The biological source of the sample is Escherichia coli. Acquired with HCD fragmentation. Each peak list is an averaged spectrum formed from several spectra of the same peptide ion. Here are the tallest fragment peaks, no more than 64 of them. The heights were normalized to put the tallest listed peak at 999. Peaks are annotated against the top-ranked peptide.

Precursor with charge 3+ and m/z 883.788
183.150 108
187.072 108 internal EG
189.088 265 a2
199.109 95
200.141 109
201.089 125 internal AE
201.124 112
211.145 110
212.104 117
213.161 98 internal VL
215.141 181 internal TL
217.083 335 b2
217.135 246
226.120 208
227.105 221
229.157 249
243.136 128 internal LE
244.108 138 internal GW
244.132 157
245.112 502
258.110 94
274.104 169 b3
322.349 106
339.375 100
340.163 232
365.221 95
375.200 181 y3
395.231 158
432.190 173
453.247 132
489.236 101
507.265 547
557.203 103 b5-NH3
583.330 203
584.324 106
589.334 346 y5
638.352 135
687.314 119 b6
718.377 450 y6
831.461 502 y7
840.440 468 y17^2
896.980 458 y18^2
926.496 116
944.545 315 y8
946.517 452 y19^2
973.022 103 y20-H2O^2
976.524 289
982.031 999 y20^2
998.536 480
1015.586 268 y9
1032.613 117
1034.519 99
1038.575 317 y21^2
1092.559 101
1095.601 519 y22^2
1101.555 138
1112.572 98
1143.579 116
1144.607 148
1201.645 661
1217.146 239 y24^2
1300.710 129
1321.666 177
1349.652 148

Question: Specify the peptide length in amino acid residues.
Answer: Peptide length = 26 residues.

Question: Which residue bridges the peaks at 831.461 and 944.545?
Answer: Gap: 113.084 | Match: leucine or isoleucine (L/I) | Residue mass: 113.084

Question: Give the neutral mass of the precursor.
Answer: Take the m/z, subtract 1.00728, multiply what remains by 3, and you get 2648.342 Da.

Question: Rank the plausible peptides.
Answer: SEGWNIAVLGATGAVGEALLETLAER with a sodium ion in place of a proton (+21.982 Da); the site is not settled
Certainty: high

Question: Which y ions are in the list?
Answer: y3, y5, y6, y7, y8, y9, y17, y18, y19, y20, y21, y22 and y24.

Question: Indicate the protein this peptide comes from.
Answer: USG-1 protein (usg, P08390), residues 2 to 27.

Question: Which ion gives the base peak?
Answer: Ion y20^2 is the peak at m/z 982.031: the last 20 residues (AVLGATGAVGEALLETLAER), charge 2+.

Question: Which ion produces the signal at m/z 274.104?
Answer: The peak at m/z 274.104 is the ion b3, which here means the first 3 residues (SEG), charge 1+.